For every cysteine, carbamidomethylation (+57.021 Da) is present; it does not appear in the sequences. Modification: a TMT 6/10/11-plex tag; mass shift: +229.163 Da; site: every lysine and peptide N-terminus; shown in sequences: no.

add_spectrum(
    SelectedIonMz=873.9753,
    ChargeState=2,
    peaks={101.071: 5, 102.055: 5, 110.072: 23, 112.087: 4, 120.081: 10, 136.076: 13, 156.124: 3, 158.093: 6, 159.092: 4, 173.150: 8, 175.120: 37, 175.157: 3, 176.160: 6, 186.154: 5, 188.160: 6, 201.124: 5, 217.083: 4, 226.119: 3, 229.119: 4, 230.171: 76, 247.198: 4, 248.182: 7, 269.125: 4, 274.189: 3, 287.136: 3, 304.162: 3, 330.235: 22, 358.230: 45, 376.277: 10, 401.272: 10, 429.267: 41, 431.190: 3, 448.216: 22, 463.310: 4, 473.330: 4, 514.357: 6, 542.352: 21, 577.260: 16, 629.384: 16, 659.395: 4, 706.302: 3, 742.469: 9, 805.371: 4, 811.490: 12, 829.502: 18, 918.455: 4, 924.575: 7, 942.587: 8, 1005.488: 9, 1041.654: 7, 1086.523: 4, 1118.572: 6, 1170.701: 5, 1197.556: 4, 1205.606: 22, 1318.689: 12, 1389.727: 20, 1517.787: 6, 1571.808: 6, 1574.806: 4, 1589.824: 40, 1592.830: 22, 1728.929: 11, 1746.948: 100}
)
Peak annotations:
y(1)	175.120
y(2)	304.162
y(4)	448.216
y(5)	577.260
y(6)	706.302
y(7)	805.371
y(8)	918.455
y(9)	1005.488
y(10)	1118.572
y(11)	1205.606
y(12)	1318.689
y(13)	1389.727
b(1)	358.230
b(2)	429.267
b(3)	542.352
b(4)	629.384
b(5)	742.469
b(6)	829.502
b(7)	942.587
b(8)	1041.654
b(9)	1170.701
y(1)-NH3	158.093
y(2)-NH3	287.136
y(4)-NH3	431.190
b(6)-H2O	811.490
b(7)-H2O	924.575
a(1)	330.235
a(2)	401.272
a(3)	514.357
p	1746.948
int IS	201.124
int SE	217.083
int VE	229.119
immonium Q	101.071
immonium E	102.055
immonium R-NH3	112.087
cleaved tag	230.171
Interpretation: QAISLSLVEEGSER
Confidence in the match: firm, 99%
Modifications: only the fixed ones | Molecular formula: C71[13C]4H128N19[15N]O27 | Calculated monoisotopic mass: 1745.9362 Da | Backbone bonds with an ion: 12 of 13 | Protein match: Tight junction-associated protein 1 (TJAP1, Q5JTD0) | Species: Homo sapiens | Measured neutral mass: 1745.936 Da | Order taken from the database: G11-S12

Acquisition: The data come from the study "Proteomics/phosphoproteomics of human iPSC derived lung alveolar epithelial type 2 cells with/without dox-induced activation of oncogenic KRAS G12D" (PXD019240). Sampled organism(s): Homo sapiens. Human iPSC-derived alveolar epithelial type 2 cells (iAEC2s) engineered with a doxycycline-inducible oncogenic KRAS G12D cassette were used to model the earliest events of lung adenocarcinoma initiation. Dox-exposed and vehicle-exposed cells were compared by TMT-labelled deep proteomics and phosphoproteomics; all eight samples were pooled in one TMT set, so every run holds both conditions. Sample conditions: strain: iPSC line with NKX2-1 GFP and SFTPC tdTomato reporters; material: iPSC-derived alveolar epithelial type 2 cells; genotype: doxycycline-inducible KRAS G12D in AAVS1; extract: whole proteome; tmt mix: doxycycline vs vehicle. Protein cleavage by trypsin. Instrument used: Q Exactive HF-X. Fragment peaks have been charge-reduced to 1+ wherever their charge could be determined.